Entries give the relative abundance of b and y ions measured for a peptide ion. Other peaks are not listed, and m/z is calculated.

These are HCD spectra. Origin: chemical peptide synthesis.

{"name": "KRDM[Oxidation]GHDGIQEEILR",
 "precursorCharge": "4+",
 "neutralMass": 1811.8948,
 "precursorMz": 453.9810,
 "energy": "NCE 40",
 "mzs": [175.1190,201.1472,247.7869,285.2033,286.1292,288.2030,305.1364,371.1767,400.2303,401.2871,428.6902,457.2009,513.7429,530.3297,547.2657,577.7722,604.2872,659.3723,741.3461,787.4308,856.3730,913.3945,1026.4785],
 "intensities": [100,2,1,2,6,84,7,18,9,79,23,79,27,57,2,9,4,44,4,7,3,4,2],
 "ion": ["y1","y3^2","b6^3","b2","b7^3","y2","b8^3","b6^2","b3","y3","b7^2","b8^2","b9^2","y4","b4","b10^2","b5","y5","b6","y6","b7","b8","b9"]}

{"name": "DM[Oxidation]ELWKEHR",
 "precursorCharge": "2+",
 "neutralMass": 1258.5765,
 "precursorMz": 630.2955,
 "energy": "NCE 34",
 "mzs": [175.1190,263.0696,312.1779,378.2010,392.1122,434.7430,441.2205,499.2643,505.1963,569.3154,572.7820,691.2756,755.3947,868.4788,997.5214],
 "intensities": [100,98,68,9,51,14,39,13,15,67,22,3,89,31,28],
 "ion": ["y1","b2","y2","y5^2","b3","y6^2","y3","y7^2","b4","y4","y8^2","b5","y5","y6","y7"]}

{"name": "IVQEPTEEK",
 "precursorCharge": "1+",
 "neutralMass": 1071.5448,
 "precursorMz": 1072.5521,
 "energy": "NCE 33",
 "mzs": [213.1598,276.1554,341.2183,405.1980,470.2609,506.2457,603.2985,732.3410,797.4039,860.3996,959.4680],
 "intensities": [4,7,18,6,9,10,100,9,4,8,6],
 "ion": ["b2","y2","b3","y3","b4","y4","y5","y6","b7","y7","y8"]}

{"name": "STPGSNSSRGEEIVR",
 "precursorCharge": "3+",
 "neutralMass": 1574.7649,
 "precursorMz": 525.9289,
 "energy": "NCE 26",
 "mzs": [175.1190,189.0870,387.2714,429.7432,473.2592,516.7753,573.7968,617.3127,645.8235,694.3499],
 "intensities": [1,11,1,1,1,1,1,5,16,100],
 "ion": ["y1","b2","y3","y7^2","y8^2","y9^2","y10^2","y11^2","y12^2","y13^2"]}

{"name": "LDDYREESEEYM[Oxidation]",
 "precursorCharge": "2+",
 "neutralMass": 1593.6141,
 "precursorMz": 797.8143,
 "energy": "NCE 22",
 "mzs": [166.0532,229.1183,329.1166,344.1452,458.1591,504.7171,507.2086,587.2018,626.2454,633.7596,663.3097,674.2338,683.7588,715.2913,741.2723,792.3522,803.2764,921.3948,932.3190,1008.4269,1088.4200,1137.4695,1251.4834,1266.5121,1366.5104,1429.5754,1481.5374],
 "intensities": [97,5,100,5,11,1,1,5,1,16,6,10,2,12,1,4,1,17,2,7,2,22,2,55,3,35,1],
 "ion": ["y1","b2","y2","b3","y3","b8^2","b4","y4","y9^2","b10^2","b5","y5","y10^2","b11^2","y11^2","b6","y6","b7","y7","b8","y8","b9","y9","b10","y10","b11","y11"]}